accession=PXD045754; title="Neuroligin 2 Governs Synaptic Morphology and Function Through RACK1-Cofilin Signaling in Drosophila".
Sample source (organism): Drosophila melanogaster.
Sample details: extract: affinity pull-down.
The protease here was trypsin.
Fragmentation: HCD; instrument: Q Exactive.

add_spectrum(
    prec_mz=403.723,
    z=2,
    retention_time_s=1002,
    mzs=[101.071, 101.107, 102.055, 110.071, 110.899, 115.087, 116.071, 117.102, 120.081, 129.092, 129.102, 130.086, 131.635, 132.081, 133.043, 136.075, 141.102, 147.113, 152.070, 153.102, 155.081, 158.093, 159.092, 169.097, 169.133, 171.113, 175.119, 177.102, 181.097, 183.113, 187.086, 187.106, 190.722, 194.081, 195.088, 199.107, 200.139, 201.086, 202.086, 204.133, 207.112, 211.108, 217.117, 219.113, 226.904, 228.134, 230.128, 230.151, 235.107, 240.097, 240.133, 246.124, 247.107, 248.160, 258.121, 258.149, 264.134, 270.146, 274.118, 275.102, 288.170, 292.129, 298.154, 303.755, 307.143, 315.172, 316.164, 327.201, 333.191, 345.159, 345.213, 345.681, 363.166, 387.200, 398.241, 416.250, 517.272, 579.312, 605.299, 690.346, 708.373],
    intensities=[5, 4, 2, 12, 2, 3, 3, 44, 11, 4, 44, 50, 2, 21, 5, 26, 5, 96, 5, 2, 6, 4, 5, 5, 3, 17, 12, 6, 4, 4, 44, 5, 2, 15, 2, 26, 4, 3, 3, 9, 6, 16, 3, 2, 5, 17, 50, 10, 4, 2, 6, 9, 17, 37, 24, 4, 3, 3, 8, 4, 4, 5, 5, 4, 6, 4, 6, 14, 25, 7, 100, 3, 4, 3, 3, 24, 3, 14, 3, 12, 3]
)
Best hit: VQYAPTK [almost certain]
Chemical formula: C37H59N9O11; Calculated monoisotopic mass: 805.4334 Da; Explained intensity: 56%; Backbone bonds with an ion: 5 of 6; Protein match: Phosrestin-2 (Arr1, P15372); Residues: 170-176; Taxon: Drosophila melanogaster; Neutral mass: 805.431 Da; Stretches of unproven order: V1-Q2
Assignments:
- Q immonium, 101.071
- K immonium, 101.107
- y1-H2O, 129.102
- y1-NH3, 130.086
- Y immonium, 136.075
- int AP-CO, 141.102
- y1, 147.113
- int AP, 169.097
- int PT-CO, 171.113
- int PT-H2O, 181.097
- int PT, 199.107
- a2, 200.139
- int YA-CO, 207.112
- b2-NH3, 211.108
- b2, 228.134
- y2-H2O, 230.151
- int YA, 235.107
- y2, 248.160
- int QY-CO, 264.134
- int APT, 270.146
- int QY, 292.129
- y3-H2O, 327.201
- y3, 345.213
- int QYA, 363.166
- y4-H2O, 398.241
- y4, 416.250
- y5, 579.312
- y6-NH3, 690.346